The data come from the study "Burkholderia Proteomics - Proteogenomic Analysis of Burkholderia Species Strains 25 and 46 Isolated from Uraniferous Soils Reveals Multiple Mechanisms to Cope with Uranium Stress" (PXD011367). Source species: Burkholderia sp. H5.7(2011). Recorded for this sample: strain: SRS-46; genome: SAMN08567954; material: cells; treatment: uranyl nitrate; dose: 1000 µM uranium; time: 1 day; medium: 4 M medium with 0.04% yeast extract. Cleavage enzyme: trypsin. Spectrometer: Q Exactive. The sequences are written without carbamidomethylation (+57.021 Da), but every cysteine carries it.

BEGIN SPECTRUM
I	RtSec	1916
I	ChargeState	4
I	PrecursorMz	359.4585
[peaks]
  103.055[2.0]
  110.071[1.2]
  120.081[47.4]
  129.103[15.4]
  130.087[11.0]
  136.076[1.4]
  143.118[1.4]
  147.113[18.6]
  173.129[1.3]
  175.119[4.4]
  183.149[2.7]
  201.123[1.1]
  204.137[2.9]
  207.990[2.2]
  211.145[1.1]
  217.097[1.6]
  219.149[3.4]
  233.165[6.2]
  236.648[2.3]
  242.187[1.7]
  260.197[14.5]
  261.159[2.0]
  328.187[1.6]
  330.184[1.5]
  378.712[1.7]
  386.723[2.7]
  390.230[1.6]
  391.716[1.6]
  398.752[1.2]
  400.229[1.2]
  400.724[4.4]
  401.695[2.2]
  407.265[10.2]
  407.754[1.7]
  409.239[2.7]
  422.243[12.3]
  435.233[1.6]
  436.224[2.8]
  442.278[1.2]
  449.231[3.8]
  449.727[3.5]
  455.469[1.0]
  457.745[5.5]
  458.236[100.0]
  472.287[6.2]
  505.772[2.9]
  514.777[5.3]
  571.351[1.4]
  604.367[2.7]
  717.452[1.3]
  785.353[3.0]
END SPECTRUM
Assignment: LSRREGTDLFLK - very high, 99%
PTMs: none
Share of listed intensity explained: 76%
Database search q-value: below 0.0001
Neutral mass: 1433.805 Da
Order not shown by the fragments: L1-S2, R3-T7
Fragment matches:
147.11 → y1
260.20 → y2
407.27 → y3
204.14 → y3^2
201.12 → b2
400.72 → b7^2
458.24 → b8^2
514.78 → b9^2
129.10 → y1-H2O
130.09 → y1-NH3
242.19 → y2-H2O
391.72 → b7-H2O^2
449.23 → b8-H2O^2
449.73 → b8-NH3^2
505.77 → b9-H2O^2
173.13 → a2
233.17 → internal-LF-CO
261.16 → internal-LF
120.08 → F immonium